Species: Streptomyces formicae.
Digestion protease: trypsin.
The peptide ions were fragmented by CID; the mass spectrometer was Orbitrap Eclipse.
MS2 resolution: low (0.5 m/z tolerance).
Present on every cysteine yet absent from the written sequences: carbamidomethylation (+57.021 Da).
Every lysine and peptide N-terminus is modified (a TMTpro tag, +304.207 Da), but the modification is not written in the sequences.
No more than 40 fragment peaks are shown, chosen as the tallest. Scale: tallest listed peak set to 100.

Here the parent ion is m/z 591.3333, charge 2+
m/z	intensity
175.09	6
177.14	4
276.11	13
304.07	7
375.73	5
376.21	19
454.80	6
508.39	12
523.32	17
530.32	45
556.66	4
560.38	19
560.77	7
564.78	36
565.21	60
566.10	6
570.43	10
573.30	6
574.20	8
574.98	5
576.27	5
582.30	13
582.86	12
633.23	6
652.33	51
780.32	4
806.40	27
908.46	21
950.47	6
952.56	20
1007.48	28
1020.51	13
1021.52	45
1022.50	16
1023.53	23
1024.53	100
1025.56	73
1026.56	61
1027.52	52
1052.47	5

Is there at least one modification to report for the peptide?
The answer is no.

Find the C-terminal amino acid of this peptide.
The residue is arginine (R).

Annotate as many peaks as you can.
- 175.09: y1 +R
- 530.32: y4 +QQV
- 806.40: y6 +FE
- 376.21: b1 +A
- 523.32: b2 +F
- 652.33: b3 +E
- 780.32: b4 +Q
- 908.46: b5 +Q
- 1007.48: b6 +V
- 582.30: precursor-18(2+)

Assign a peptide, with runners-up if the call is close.
AFEQQVR
Confidence: very strong, 99%

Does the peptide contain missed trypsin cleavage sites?
No site was missed.

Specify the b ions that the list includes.
b1, b2, b3, b4, b5 and b6.

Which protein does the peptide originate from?
Acetylornithine deacetylase/Succinyl-diaminopimelate desuccinylase-related deacylase (KY5_5305, A0A291QFT8), residues 401 to 407 (other genes whose proteins hold it: 1).

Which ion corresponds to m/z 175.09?
The m/z 175.09 peak is y1, meaning the last residue (R), charge 1+.